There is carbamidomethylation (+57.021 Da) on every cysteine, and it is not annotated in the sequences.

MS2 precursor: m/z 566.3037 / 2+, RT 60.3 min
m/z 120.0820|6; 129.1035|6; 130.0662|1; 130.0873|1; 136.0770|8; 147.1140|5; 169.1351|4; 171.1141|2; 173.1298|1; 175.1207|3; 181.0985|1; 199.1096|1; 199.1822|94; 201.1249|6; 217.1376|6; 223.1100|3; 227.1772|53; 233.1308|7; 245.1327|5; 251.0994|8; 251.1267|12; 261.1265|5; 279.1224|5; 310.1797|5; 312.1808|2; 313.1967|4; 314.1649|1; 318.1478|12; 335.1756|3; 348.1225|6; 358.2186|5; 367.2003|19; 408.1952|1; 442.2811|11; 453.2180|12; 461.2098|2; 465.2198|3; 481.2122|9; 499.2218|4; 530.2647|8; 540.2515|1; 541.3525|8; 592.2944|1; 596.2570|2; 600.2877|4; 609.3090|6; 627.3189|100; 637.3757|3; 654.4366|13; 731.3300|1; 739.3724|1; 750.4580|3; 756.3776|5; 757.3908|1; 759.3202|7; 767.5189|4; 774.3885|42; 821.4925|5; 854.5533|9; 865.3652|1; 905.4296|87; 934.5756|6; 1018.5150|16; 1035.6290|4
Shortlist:
- LLMFPYGYK | 99%
Elemental formula: C57H82N10O12S
From protein: Carboxypeptidase A2 (CPA2, P48052)
Precursor neutral mass: 1130.593 Da
Peaks accounted for: 120.0820 Imm-F; 129.1035 y1-H2O+; 130.0873 y1-NH3+; 136.0770 Imm-Y; 147.1140 y1+; 199.1822 a2+; 217.1376 internal-LM-CO; 227.1772 b2+; 233.1308 internal-PY-CO; 245.1327 internal-LM; 261.1265 internal-PY; 310.1797 y2+; 314.1649 y5++; 318.1478 internal-PYG; 358.2186 b3+; 367.2003 y3+; 408.1952 internal-FPY; 453.2180 y7++; 465.2198 internal-FPYG; 481.2122 internal-PYGY; 530.2647 y4+; 627.3189 y5+; 774.3885 y6+; 905.4296 y7+; 1018.5150 y8+

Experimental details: Origin (species): Homo sapiens. Spectra were acquired by HCD fragmentation.